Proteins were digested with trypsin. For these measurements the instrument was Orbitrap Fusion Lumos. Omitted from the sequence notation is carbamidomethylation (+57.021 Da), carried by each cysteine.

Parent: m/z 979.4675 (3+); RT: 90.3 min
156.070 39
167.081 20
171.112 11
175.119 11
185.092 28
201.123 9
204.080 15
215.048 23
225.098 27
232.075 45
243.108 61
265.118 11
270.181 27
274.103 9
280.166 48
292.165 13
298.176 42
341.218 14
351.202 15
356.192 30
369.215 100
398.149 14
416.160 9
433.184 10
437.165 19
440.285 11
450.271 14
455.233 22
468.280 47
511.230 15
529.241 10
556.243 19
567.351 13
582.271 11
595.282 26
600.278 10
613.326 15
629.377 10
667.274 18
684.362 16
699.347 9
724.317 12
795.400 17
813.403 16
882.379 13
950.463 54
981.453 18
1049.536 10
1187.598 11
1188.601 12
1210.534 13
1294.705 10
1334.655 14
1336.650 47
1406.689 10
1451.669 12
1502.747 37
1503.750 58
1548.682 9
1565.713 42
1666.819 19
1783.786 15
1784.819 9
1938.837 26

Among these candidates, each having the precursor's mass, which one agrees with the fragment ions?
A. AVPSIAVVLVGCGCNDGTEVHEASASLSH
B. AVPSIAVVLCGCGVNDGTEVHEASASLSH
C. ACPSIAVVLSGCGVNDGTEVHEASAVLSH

C
Matches among the b and y ions: 4 for A, 4 for B and 16 for C.

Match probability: 99%
Fragment assignments: {"243.108": "y2", "950.463": "y9", "280.166": "internal PSI-H2O", "1336.650": "y13", "468.280": "internal PSIAV", "232.075": "b2", "298.176": "internal PSI", "1565.713": "y15", "356.192": "y3", "270.181": "internal AVV", "225.098": "y2-H2O", "1938.837": "y19", "795.400": "y8-H2O", "684.362": "y7", "813.403": "y8", "204.080": "a2", "511.230": "b5-H2O", "613.326": "y6", "398.149": "b4-H2O", "567.351": "internal PSIAVV", "1451.669": "y14", "582.271": "b6-H2O", "600.278": "b6", "529.241": "b5", "1049.536": "y10", "1548.682": "y15-NH3", "416.160": "b4", "699.347": "b7", "274.103": "internal DGT"}